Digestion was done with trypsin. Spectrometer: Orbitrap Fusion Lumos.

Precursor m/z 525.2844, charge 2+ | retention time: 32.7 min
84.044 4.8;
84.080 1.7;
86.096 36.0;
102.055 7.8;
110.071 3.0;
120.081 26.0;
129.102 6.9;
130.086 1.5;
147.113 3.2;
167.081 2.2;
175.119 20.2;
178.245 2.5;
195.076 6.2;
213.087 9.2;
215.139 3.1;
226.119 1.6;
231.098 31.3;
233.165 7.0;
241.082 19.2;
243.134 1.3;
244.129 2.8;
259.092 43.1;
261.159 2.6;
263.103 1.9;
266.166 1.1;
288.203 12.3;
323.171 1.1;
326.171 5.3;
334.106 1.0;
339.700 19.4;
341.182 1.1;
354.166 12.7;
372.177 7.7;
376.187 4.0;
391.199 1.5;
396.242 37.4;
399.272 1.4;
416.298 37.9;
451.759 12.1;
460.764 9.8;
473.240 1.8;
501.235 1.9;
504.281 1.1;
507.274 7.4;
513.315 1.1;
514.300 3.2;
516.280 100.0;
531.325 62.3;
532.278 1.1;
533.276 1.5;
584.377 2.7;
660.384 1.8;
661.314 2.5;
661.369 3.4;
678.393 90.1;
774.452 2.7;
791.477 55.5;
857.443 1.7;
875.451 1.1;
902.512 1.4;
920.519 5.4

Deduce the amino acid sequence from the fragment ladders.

The neutral mass is 1048.554 Da for the 2+ precursor at m/z 525.2844.

Starting from water plus a proton (19.018), the y series reads from the C-terminus:
y1 175.119: +156.101 = R
y2 288.203: +113.084 = L/I
y3 416.298: +128.095 = K
y4 531.325: +115.027 = D
y5 678.393: +147.068 = F
y6 791.477: +113.084 = L/I
y7 920.519: +129.042 = E
From the last y ion up to MH+: 129.04 = E

The b ladder begins at 1.007 (a proton) and is read from the N-terminus:
b2 259.092: +258.085 = possibly E + E
b3 372.177: +113.085 = L/I
b? 875.451: +503.274 = an open gap
How far from the last b ion to MH+ minus water? 156.10 = R

Spectrum assigned to EELFDKLR (calc. 1048.555 Da). Caveat: nothing in these steps tells L from I.

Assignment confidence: almost certain, 99%
Identified fragments: 175.119 -> y1, 288.203 -> y2, 416.298 -> y3, 531.325 -> y4, 266.166 -> y4^2, 678.393 -> y5, 339.700 -> y5^2, 791.477 -> y6, 396.242 -> y6^2, 920.519 -> y7, 460.764 -> y7^2, 259.092 -> b2, 372.177 -> b3, 875.451 -> b7, 399.272 -> y3-NH3, 513.315 -> y4-H2O, 514.300 -> y4-NH3, 660.384 -> y5-H2O, 661.369 -> y5-NH3, 774.452 -> y6-NH3, 902.512 -> y7-H2O, 451.759 -> y7-H2O^2, 241.082 -> b2-H2O, 354.166 -> b3-H2O, 501.235 -> b4-H2O, 857.443 -> b7-H2O, 102.055 -> a1, 231.098 -> a2, 516.280 -> p-H2O^2, 215.139 -> internal EL-CO, 233.165 -> internal LF-CO, 243.134 -> internal EL, 244.129 -> internal DK, 261.159 -> internal LF, 263.103 -> internal FD, 376.187 -> internal LFD, 391.199 -> internal FDK, 504.281 -> internal LFDK, 84.044 -> E-H2O immonium, 84.080 -> K-NH3 immonium, 86.096 -> L/I immonium, 120.081 -> F immonium